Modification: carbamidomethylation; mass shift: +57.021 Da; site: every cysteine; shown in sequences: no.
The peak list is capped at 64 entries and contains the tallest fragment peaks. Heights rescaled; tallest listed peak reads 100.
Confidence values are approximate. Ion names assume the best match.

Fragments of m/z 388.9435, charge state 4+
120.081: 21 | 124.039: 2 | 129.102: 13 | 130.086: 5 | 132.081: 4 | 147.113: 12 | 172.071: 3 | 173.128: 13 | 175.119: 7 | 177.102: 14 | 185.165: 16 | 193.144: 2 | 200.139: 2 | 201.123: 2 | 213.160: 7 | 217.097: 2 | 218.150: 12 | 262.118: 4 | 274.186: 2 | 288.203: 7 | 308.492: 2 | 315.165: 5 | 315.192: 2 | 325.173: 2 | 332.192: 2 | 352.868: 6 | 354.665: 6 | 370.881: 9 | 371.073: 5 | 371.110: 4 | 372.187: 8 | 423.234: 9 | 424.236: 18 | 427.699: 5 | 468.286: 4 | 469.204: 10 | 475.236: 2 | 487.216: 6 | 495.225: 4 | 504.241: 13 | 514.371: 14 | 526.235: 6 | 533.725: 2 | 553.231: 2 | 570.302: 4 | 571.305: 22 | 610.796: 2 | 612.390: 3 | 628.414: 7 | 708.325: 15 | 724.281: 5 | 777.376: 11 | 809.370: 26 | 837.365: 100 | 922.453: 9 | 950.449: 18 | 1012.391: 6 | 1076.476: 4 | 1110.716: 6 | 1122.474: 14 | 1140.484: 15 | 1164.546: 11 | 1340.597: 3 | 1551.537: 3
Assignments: 147.113 -> y1 +K | 218.150 -> y2 +A | 332.192 -> y3 +N | 504.241 -> y5 +DG | 1140.484 -> y11 | 1340.597 -> y13 +SI | 213.160 -> b2 +LV | 708.325 -> b7 | 837.365 -> b8 +E | 950.449 -> b9 +I | 1164.546 -> b11 +VD | 129.102 -> y1-H2O | 130.086 -> y1-NH3 | 200.139 -> y2-H2O | 201.123 -> y2-NH3 | 315.165 -> y3-NH3 | 372.187 -> y4-NH3 | 487.216 -> y5-NH3 | 533.725 -> y10-NH3++ | 1122.474 -> y11-H2O | 185.165 -> a2 | 809.370 -> a8 | 922.453 -> a9 | 172.071 -> int. GN
Call: LVSIGAEEIVDGNAK and a calcium ion in place of two protons (+37.947 Da), position not fixed by the fragments (90%)
From protein: Alpha-actinin-4 (ACTN4, O43707); Protein positions: 126-140

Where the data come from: Organism: Homo sapiens. Affinity purification-mass spectrometry of Twin-Strep-tagged PD-1 expressed in Jurkat T cells to define the PD-1 interactome after contact with Raji B cells, with or without PD-L1 and the superantigen SEE. Cells were lysed before or 2 and 5 min after contact, with untagged PD-1 Jurkat cells as specificity controls, in three biological replicates. The runs here are peak lists from data-dependent runs used for spectral library building. Peptides were produced with trypsin as the protease. MS instrument: Orbitrap Fusion Lumos. These are deconvoluted peaks, so an ion of higher charge, the precursor included, can appear at its 1+ m/z.